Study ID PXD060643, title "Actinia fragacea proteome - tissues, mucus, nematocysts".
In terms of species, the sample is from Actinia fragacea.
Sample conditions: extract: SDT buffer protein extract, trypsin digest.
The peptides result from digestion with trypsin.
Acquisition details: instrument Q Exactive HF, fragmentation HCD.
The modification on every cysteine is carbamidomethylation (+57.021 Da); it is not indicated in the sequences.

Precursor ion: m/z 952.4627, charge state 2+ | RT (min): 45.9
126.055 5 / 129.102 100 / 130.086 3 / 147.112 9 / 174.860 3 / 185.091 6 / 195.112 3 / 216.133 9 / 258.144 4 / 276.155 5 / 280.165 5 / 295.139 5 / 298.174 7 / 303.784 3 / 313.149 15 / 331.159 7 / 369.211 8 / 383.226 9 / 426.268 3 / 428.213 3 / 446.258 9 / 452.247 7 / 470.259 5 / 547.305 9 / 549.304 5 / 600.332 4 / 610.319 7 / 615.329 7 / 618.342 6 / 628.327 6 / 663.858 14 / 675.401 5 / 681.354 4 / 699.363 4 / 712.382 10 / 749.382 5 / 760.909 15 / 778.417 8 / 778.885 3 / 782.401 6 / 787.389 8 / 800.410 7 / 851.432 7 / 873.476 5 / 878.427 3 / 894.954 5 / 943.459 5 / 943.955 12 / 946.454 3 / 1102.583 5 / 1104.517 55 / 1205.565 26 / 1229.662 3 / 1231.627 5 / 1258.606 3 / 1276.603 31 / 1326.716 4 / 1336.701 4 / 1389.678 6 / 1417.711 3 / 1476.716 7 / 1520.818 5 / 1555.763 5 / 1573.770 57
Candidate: DSKPSIATPEEMATGLEK (very strong, 99%)
PTMs: none
Molecular formula: C80H134N20O31S
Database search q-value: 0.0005
Protein: Cytochrome c oxidase subunit 5B, mitochondrial-like (LOC116293576, A0A6P8HW62)
Protein positions: 39-56
Neutral mass: 1902.911 Da
Residues whose order the peaks leave open: P9-E10, G15-L16
Identified fragments: {"y1": 147.112, "y2": 276.155, "y4": 446.258, "y5": 547.305, "y6": 618.342, "y7": 749.382, "y8": 878.427, "y10": 1104.517, "y11": 1205.565, "y12": 1276.603, "y13": 1389.678, "y14": 1476.716, "y15": 1573.770, "y15++": 787.389, "y16++": 851.432, "y17++": 894.954, "b3": 331.159, "b4": 428.213, "b6": 628.327, "b7": 699.363, "b8": 800.410, "y1-H2O": 129.102, "y1-NH3": 130.086, "y2-H2O": 258.144, "y6-H2O": 600.332, "y15-H2O": 1555.763, "b3-H2O": 313.149, "b6-H2O": 610.319, "b7-H2O": 681.354, "b8-H2O": 782.401, "precursor-H2O++": 943.459, "precursor-NH3++": 943.955, "int(PS)": 185.091, "int(SK)": 216.133, "int(PSI-H2O)": 280.165, "int(PSI)": 298.174, "int(PSIA)": 369.211, "int(IATP)": 383.226, "int(KPSI)": 426.268, "int(PSIAT)": 470.259}